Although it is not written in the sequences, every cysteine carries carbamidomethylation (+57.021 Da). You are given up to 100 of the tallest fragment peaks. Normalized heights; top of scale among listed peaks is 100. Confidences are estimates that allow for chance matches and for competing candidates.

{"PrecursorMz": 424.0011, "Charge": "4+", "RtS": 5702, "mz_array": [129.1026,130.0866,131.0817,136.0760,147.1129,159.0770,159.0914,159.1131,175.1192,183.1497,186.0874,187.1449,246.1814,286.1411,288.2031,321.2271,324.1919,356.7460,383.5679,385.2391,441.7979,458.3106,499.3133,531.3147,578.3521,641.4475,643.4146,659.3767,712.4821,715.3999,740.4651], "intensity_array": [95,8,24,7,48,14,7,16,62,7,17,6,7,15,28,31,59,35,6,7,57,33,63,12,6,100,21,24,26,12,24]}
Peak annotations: 641.45 is y5, 499.31 is y9^2+, 175.12 is y1, 441.80 is y8^2+, 356.75 is y6^2+, 321.23 is y5^2+, 712.48 is y6, 131.08 is int. AS-CO, 186.09 is b2, 286.14 is int. DGL, 159.08 is int. AS, 578.35 is y11^2+
Proposed sequence: ANAPLASADGLAPLKKR
Probability: 0.90
Elemental formula: C74H129N23O22; Calculated monoisotopic mass: 1691.9683 Da; Explained intensity: 51%; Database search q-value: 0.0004; Protein: ATP-dependent DEAD-box RNA helicase require for 50S ribosomal subunit biogenesis (srmB, Q88ED3); Protein's organism: Pseudomonas putida; Observed mass: 1691.975 Da

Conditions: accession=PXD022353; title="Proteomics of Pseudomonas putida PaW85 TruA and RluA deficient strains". This sample is of Pseudomonas putida KT2440 origin. Protease used: trypsin. What were the spectra measured on? LTQ Orbitrap XL.